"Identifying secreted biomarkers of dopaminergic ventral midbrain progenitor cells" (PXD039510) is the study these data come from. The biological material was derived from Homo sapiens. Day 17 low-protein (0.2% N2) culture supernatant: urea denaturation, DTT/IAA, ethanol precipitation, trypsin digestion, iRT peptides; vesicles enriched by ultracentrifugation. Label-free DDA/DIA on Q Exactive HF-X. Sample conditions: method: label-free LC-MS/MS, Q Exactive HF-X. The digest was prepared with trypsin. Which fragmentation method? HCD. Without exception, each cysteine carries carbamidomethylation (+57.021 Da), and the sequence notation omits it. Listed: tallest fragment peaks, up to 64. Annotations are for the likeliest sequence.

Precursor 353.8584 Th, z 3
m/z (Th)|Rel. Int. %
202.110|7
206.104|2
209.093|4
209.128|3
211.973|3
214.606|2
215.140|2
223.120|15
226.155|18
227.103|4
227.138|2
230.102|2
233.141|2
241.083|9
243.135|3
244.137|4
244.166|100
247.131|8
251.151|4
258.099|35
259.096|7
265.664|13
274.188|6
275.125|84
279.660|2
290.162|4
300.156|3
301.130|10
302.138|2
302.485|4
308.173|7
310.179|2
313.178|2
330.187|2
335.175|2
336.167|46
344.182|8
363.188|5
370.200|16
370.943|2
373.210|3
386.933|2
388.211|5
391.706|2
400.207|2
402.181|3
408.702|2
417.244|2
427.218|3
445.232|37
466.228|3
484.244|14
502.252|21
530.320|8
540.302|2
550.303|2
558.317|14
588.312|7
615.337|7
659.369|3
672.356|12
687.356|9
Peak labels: 209.09 = internal-EP-H2O; 215.14 = internal-LE-CO; 223.12 = b4^2; 226.16 = y2-H2O; 227.10 = internal-EP; 227.14 = y2-NH3; 243.14 = internal-LE; 244.17 = y2; 247.13 = a2; 251.15 = internal-HL; 275.13 = b2; 279.66 = b5^2; 300.16 = internal-GLE; 308.17 = y5^2; 335.18 = b6-H2O^2; 344.18 = b6^2; 370.20 = b3-H2O; 373.21 = y3; 388.21 = b3; 408.70 = b7^2; 427.22 = b4-H2O; 445.23 = b4; 484.24 = y4-H2O; 502.25 = y4; 530.32 = a5; 540.30 = b5-H2O; 558.32 = b5; 615.34 = y5; 672.36 = y6; 687.36 = b6
Rank 1: HHLGLEEPK, 0.99
Explained intensity: 68%
Bond coverage: 6 of 8
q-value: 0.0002
Source protein: Insulin-like growth factor-binding protein 2 (IGFBP2, P18065)
Protein's organism: Homo sapiens
Order taken from the database: P8-K9